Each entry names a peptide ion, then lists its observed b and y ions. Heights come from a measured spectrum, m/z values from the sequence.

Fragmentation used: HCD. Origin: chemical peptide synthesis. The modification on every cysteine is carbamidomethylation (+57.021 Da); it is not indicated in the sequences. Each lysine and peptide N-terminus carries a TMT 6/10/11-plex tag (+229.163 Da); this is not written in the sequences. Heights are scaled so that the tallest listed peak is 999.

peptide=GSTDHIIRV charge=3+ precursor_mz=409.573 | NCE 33
{118.086, 20} [y1+];{274.187, 50} [y2+];{287.192, 30} [b1+];{319.211, 190} [y5++];{364.182, 290} [b5++];{374.224, 80} [b2+];{387.271, 500} [y3+];{420.724, 30} [b6++];{475.271, 90} [b3+];{500.355, 549} [y4+]
{590.298, 999} [b4+];{637.414, 80} [y5+];{727.357, 80} [b5+];{752.441, 20} [y6+]

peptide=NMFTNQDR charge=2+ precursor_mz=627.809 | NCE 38
{175.119, 999} [y1+];{290.146, 40} [y2+];{344.213, 440} [b1+];{418.204, 50} [y3+];{475.254, 400} [b2+];{532.247, 70} [y4+];{622.322, 450} [b3+];{633.295, 90} [y5+];{723.370, 250} [b4+];{780.363, 160} [y6+]
{837.413, 210} [b5+];{911.404, 170} [y7+];{965.471, 80} [b6+];{1080.498, 210} [b7+]

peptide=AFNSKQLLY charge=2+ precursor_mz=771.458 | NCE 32
{295.165, 20} [y2+];{301.207, 230} [b1+];{448.276, 120} [b2+];{503.808, 190} [b5++];{562.319, 110} [b3+];{567.837, 769} [b6++];{621.358, 30} [y8++];{624.379, 999} [b7++];{649.351, 80} [b4+];{680.921, 699} [b8++]
{893.566, 40} [y5+];{980.598, 110} [y6+];{1006.609, 20} [b5+];{1094.641, 110} [y7+];{1134.667, 30} [b6+];{1241.709, 100} [y8+]

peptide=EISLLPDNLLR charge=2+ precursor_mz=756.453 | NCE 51
{175.119, 899} [y1+];{288.203, 110} [y2+];{359.213, 939} [b1+];{401.287, 60} [y3+];{472.297, 450} [b2+];{515.330, 400} [y4+];{559.329, 999} [b3+];{630.357, 20} [y5+];{672.413, 460} [b4+];{727.410, 70} [y6+]
{785.497, 150} [b5+];{840.494, 10} [y7+];{953.578, 10} [y8+];{997.577, 20} [b7+];{1040.610, 10} [y9+];{1153.694, 10} [y10+]

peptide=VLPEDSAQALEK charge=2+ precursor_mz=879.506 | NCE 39
{329.239, 999} [b1+];{376.276, 330} [y1+];{442.323, 689} [b2+];{505.318, 180} [y2+];{618.402, 140} [y3+];{658.848, 30} [y10++];{668.418, 50} [b4+];{689.440, 210} [y4+];{715.390, 20} [y11++];{783.445, 250} [b5+]
{817.498, 110} [y5+];{870.477, 100} [b6+];{888.535, 70} [y6+];{941.514, 50} [b7+];{975.567, 220} [y7+];{1069.573, 90} [b8+];{1090.594, 70} [y8+];{1140.610, 70} [b9+];{1219.637, 30} [y9+];{1253.694, 40} [b10+]
{1316.690, 350} [y10+];{1382.736, 40} [b11+];{1429.774, 90} [y11+]

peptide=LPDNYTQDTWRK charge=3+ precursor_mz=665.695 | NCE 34
{343.254, 939} [b1+];{359.732, 60} [y3++];{376.276, 669} [y1+];{410.256, 659} [y4++];{467.769, 50} [y5++];{531.798, 50} [y6++];{555.334, 490} [b3+];{582.322, 40} [y7++];{663.854, 40} [y8++];{669.377, 420} [b4+]
{718.456, 40} [y3+];{720.875, 470} [y9++];{778.389, 90} [y10++];{810.404, 40} [b11++];{826.915, 999} [y11++];{832.440, 140} [b5+];{933.488, 80} [b6+];{934.531, 110} [y5+];{1062.589, 70} [y6+];{1163.637, 120} [y7+]
{1176.573, 180} [b8+];{1326.700, 50} [y8+];{1440.743, 40} [y9+];{1555.770, 50} [y10+];{1652.823, 40} [y11+]

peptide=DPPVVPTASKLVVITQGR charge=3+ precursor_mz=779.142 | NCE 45
{175.119, 250} [y1+];{232.140, 50} [y2+];{345.197, 999} [b1+];{360.199, 30} [y3+];{442.250, 230} [b2+];{461.247, 80} [y4+];{539.303, 60} [b3+];{574.331, 80} [y5+];{638.371, 310} [b4+];{665.424, 40} [y10++]
{673.399, 110} [y6+];{700.943, 30} [y11++];{725.937, 20} [b10++];{737.440, 140} [b5+];{751.467, 30} [y12++];{772.468, 110} [y7+];{782.479, 40} [b11++];{799.993, 170} [y13++];{832.013, 20} [b12++];{849.527, 40} [y14++]
{885.552, 90} [y8+];{996.114, 10} [y17++];{1093.609, 10} [b9+];{1242.810, 20} [y9+];{1329.842, 20} [y10+];{1400.879, 40} [y11+];{1501.926, 20} [y12+];{1598.979, 180} [y13+];{1698.047, 10} [y14+];{1894.169, 10} [y16+]

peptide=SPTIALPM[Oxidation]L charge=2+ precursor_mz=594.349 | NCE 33
{279.137, 120} [y2+];{317.202, 70} [b1+];{376.190, 999} [y3+];{489.274, 30} [y4+];{515.303, 50} [b3+];{628.387, 170} [b4+];{699.424, 719} [b5+];{812.508, 739} [b6+]

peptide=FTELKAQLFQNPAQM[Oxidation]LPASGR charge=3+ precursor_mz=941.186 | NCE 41
{175.119, 310} [y1+];{232.140, 240} [y2+];{319.172, 130} [y3+];{374.195, 30} [y7++];{377.239, 450} [b1+];{478.286, 200} [b2+];{487.262, 879} [y5+];{539.339, 330} [b5++];{574.858, 350} [b6++];{600.346, 300} [y6+]
{607.329, 549} [b3+];{638.887, 999} [b7++];{695.429, 410} [b8++];{720.413, 250} [b4+];{768.963, 180} [b9++];{832.992, 160} [b10++];{890.014, 200} [b11++];{1043.530, 30} [y10+];{1148.708, 30} [b6+];{1276.767, 50} [b7+]